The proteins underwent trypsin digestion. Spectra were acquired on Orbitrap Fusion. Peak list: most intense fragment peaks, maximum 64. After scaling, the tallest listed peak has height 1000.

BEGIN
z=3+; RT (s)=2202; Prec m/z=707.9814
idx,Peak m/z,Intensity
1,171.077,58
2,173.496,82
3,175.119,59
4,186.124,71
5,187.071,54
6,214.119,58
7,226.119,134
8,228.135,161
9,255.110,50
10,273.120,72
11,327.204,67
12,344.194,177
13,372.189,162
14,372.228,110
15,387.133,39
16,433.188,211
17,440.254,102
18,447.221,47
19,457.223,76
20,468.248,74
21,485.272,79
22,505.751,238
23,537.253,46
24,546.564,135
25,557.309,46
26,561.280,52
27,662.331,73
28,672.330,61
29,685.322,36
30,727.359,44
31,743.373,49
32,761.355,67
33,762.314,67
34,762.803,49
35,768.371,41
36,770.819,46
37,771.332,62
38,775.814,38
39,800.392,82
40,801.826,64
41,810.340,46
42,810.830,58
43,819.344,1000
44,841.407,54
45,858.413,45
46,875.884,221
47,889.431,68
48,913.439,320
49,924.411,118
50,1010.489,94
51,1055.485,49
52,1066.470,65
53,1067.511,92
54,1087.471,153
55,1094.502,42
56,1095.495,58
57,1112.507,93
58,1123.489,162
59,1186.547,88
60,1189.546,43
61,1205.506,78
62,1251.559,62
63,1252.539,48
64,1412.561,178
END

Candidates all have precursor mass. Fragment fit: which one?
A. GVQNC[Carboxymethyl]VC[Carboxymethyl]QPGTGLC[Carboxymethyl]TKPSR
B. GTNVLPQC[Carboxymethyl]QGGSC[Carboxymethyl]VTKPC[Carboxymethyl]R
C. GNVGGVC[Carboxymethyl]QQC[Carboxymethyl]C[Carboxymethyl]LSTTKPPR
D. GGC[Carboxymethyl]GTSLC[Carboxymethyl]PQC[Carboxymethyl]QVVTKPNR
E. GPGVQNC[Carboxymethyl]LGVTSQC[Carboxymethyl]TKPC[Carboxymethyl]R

(B)

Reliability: secure, 99%
Fragment annotation: 175.12 -> y1 +R, 433.19 -> y3 +PC[Carboxymethyl], 561.28 -> y4 +K, 662.33 -> y5 +T, 1066.47 -> y9, 1123.49 -> y10 +G, 1251.56 -> y11 +Q, 1412.56 -> y12 +C[Carboxymethyl], 770.82 -> y13(2+) +Q, 819.34 -> y14(2+) +P, 875.88 -> y15(2+) +L, 273.12 -> b3 +GTN, 372.19 -> b4 +V, 485.27 -> b5 +L, 810.34 -> y14-H2O(2+), 810.83 -> y14-NH3(2+), 255.11 -> b3-H2O, 468.25 -> b5-NH3, 1095.50 -> b11-H2O, 344.19 -> a4, 186.12 -> internal NV-CO, 214.12 -> internal NV, 226.12 -> internal PQ, 327.20 -> internal NVL, 387.13 -> internal PQC[Carboxymethyl]